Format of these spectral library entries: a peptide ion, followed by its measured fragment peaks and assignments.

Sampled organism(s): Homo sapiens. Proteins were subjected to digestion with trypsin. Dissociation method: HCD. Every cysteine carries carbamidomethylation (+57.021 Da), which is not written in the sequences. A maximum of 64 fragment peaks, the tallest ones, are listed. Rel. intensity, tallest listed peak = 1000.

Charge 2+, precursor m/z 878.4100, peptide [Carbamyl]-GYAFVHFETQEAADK
1. 120.0817(192) <Imm-F>
2. 129.1031(139) <y1-H2O>
3. 130.0867(48) <y1-NH3>
4. 136.0763(196) <Imm-Y>
5. 147.1133(164) <y1>
6. 175.1192(159)
7. 223.1072(332)
8. 244.0917(347)
9. 251.1022(133)
10. 262.1399(195) <y2>
11. 264.0977(171) <b2>
12. 285.1350(43) <internal HF>
13. 292.1293(79)
14. 333.1784(134) <y3>
15. 335.1347(566) <b3>
16. 343.2369(39)
17. 375.2344(75)
18. 379.1599(67)
19. 404.2140(146) <y4>
20. 439.1933(40)
21. 482.2028(297) <b4>
22. 494.1851(55)
23. 504.2770(129)
24. 581.2714(60) <b5>
25. 588.2709(264) <y10++>
26. 617.3553(40)
27. 623.2975(128)
28. 631.8192(271)
29. 637.8056(61) <y11++>
30. 663.2945(40)
31. 711.3433(53) <y12++>
32. 718.3372(139) <b6>
33. 744.3591(57) <y7-H2O>
34. 746.8615(67) <y13++>
35. 747.3553(78)
36. 762.3605(64) <y7>
37. 764.4331(155)
38. 772.3304(51)
39. 821.3885(55)
40. 828.3809(66) <y14++>
41. 856.3961(62)
42. 856.8976(483)
43. 857.3884(265)
44. 857.9150(47)
45. 863.9682(44)
46. 869.3979(76) <parent-H2O++>
47. 869.8922(234) <parent-NH3++>
48. 887.7278(66)
49. 891.4045(175) <y8>
50. 892.4754(74)
51. 963.5299(205)
52. 1016.4801(56)
53. 1029.4250(52)
54. 1038.4672(356) <y9>
55. 1078.5437(123)
56. 1128.5443(46)
57. 1175.5359(610) <y10>
58. 1177.5273(51)
59. 1245.5798(73)
60. 1262.6385(1000)
61. 1274.5994(166) <y11>
62. 1352.5851(60) <b11>
63. 1377.6627(350)
64. 1423.6390(53) <b12>
ID confidence: 90%

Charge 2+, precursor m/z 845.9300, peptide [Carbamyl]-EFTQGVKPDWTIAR
1. 120.0813(206) <Imm-F>
2. 129.1025(131)
3. 136.0761(34)
4. 147.1131(119)
5. 154.0508(41)
6. 173.0557(215) <b1>
7. 175.1193(181) <y1>
8. 201.1238(53)
9. 212.1017(44) <internal TQ-H2O>
10. 221.1292(38)
11. 229.1179(43)
12. 230.1137(41) <internal TQ>
13. 240.0978(36)
14. 242.1492(47)
15. 257.1595(33)
16. 260.1978(35)
17. 285.1555(50) <internal QGV>
18. 320.1237(177) <b2>
19. 340.1871(31)
20. 352.4071(41)
21. 403.1606(186) <b3-H2O>
22. 421.1730(160) <b3>
23. 434.2028(41) <internal FTQG>
24. 493.7748(131) <y8++>
25. 517.2871(37)
26. 522.2918(32)
27. 556.2137(37)
28. 571.8177(53) <y10++>
29. 589.2280(40) <b5-NH3>
30. 606.2526(342) <b5>
31. 616.3062(42)
32. 635.8516(46) <y11++>
33. 636.3440(67)
34. 645.3639(42)
35. 646.3657(329) <y5>
36. 686.3729(321) <y12++>
37. 742.3698(52)
38. 750.9048(41) <y13-H2O++>
39. 759.9078(433) <y13++>
40. 760.8978(46)
41. 806.4028(65)
42. 815.4119(154) <b7-H2O>
43. 824.4282(467)
44. 828.4146(72)
45. 831.4075(143)
46. 831.7395(119)
47. 836.9055(69)
48. 837.4177(407) <parent-NH3++>
49. 838.4106(51)
50. 840.4081(64)
51. 858.4447(1000) <y7>
52. 901.5370(54)
53. 923.9488(50)
54. 930.5159(47)
55. 986.5427(635) <y8>
56. 1045.4928(65) <b9>
57. 1085.5989(137) <y9>
58. 1096.5538(55)
59. 1142.6251(548) <y10>
60. 1171.6542(136)
61. 1253.6666(65) <y11-NH3>
62. 1270.6902(218) <y11>
63. 1371.7477(64) <y12>
64. 1372.7274(120)
ID confidence: 99%

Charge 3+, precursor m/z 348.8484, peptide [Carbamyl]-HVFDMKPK
1. 120.0808(99) <Imm-F>
2. 129.1023(1000) <y1-H2O>
3. 130.0864(220) <y1-NH3>
4. 136.0760(37)
5. 147.1130(342) <y1>
6. 153.0773(178) <a1>
7. 164.0455(34)
8. 164.1184(33)
9. 173.1287(128)
10. 175.1191(60)
11. 181.0723(261) <b1>
12. 191.5975(77)
13. 197.1286(91)
14. 205.6416(41)
15. 209.1288(44)
16. 209.1398(360)
17. 219.1482(84)
18. 219.6394(79)
19. 226.1552(295) <y2-H2O>
20. 227.1395(73) <y2-NH3>
21. 228.1525(156)
22. 235.1189(256)
23. 235.6637(28)
24. 236.1392(34)
25. 237.1348(341)
26. 244.1656(780) <y2>
27. 246.1123(42)
28. 252.1548(143) <y4++>
29. 254.6256(81)
30. 260.1427(70)
31. 262.1405(39)
32. 263.1024(38)
33. 263.1139(166)
34. 280.1406(189) <b2>
35. 295.6534(28)
36. 296.1967(87)
37. 310.1417(63)
38. 310.6335(48)
39. 318.6549(29)
40. 319.1483(56)
41. 332.1372(77)
42. 333.1763(35)
43. 340.6501(196)
44. 354.2503(98) <y3-H2O>
45. 355.2342(57) <y3-NH3>
46. 362.1716(39) <internal VFD>
47. 366.1924(115)
48. 372.2605(370) <y3>
49. 376.2275(30)
50. 382.1874(371)
51. 382.2452(34)
52. 384.2031(58)
53. 410.1821(122)
54. 427.2090(35) <b3>
55. 496.2404(60)
56. 499.2298(275)
57. 503.3013(68) <y4>
58. 524.2617(28)
59. 525.2092(415)
60. 529.3090(40)
61. 542.2360(65) <b4>
62. 547.2975(40)
63. 618.3293(68) <y5>
64. 630.2719(32)
ID confidence: 99%

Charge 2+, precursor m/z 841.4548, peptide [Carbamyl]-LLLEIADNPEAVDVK
1. 120.0806(143)
2. 129.1022(179) <a1>
3. 147.1128(125) <y1>
4. 157.0973(358) <b1>
5. 199.1806(129) <internal LL-CO>
6. 215.1389(71) <internal LE-CO>
7. 217.1336(75)
8. 227.1029(82) <internal PE>
9. 227.1758(171) <internal LL>
10. 234.1450(139)
11. 243.1338(167) <internal LE>
12. 245.1280(57)
13. 246.1814(257) <y2>
14. 258.1094(70)
15. 270.1812(1000) <b2>
16. 286.1398(84) <internal AVD>
17. 298.1400(125) <internal PEA>
18. 300.1562(61) <internal IAD>
19. 301.1143(70) <internal ADN>
20. 332.1612(83)
21. 356.2185(260) <internal LLE>
22. 361.2083(180) <y3>
23. 375.2080(60)
24. 383.2652(506) <b3>
25. 397.2084(72) <internal PEAV>
26. 478.2654(574)
27. 494.2240(64)
28. 512.2342(168) <internal PEAVD>
29. 512.3071(245) <b4>
30. 527.2101(85)
31. 531.3139(173) <y5>
32. 594.2192(77)
33. 625.3940(74) <b5>
34. 680.2919(72)
35. 722.2189(66)
36. 757.4070(258) <y7>
37. 856.1262(65)
38. 871.4542(152) <y8>
39. 986.4840(103) <y9>
40. 1057.5184(201) <y10>
41. 1093.8229(68)
42. 1170.6066(148) <y11>
43. 1299.6431(95) <y12>
44. 1584.8334(81)
ID confidence: 99%